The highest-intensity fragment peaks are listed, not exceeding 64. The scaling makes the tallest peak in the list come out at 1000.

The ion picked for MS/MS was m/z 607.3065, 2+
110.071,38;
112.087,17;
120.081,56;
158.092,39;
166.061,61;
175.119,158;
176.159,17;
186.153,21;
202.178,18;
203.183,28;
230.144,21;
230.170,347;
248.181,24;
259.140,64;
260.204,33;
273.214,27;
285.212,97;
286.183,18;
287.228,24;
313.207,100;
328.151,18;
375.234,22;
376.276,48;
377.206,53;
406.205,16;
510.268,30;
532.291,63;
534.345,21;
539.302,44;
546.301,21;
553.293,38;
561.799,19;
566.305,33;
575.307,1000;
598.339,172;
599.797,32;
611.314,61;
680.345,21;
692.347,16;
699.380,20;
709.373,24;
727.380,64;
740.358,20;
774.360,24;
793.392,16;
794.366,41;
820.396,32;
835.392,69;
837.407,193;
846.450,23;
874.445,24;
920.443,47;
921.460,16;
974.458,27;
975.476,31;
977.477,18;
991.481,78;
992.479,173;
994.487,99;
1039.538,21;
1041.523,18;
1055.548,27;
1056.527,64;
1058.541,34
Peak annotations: {"a3": 575.307, "cleaved tag": 230.170, "y7": 837.407, "y1": 175.119, "b5-CH4SO": 727.380, "y2-NH3": 259.140, "y5": 611.314, "imm F": 120.081, "b1": 377.206, "b6-H2O": 920.443, "b3-CH4SO": 539.302, "y1-NH3": 158.092, "y4": 510.268, "b6-CH4SO": 874.445, "y6": 740.358, "int PET": 328.151, "imm R-NH3": 112.087, "y3-NH3": 406.205}
ID: (tmt)-M(ox)PETSFTR
Assignment confidence: very high
Mass error: -2.2 ppm | Share of listed intensity explained: 54% | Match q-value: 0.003 | Observed mass: 1212.598 Da | Specificity: one end was not made by the enzyme

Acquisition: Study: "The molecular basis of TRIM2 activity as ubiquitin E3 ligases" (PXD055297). Organisms in this study: Homo sapiens and Mus musculus. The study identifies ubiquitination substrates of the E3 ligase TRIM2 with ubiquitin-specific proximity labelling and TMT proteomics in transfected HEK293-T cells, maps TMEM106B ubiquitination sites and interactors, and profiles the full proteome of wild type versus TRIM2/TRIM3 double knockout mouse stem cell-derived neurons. The sample: method: TMT isobaric labelling, high pH reversed-phase fractionation, nanoLC-MS/MS DDA; fraction: fraction 10. Digestion was done with trypsin. Fragmented using HCD.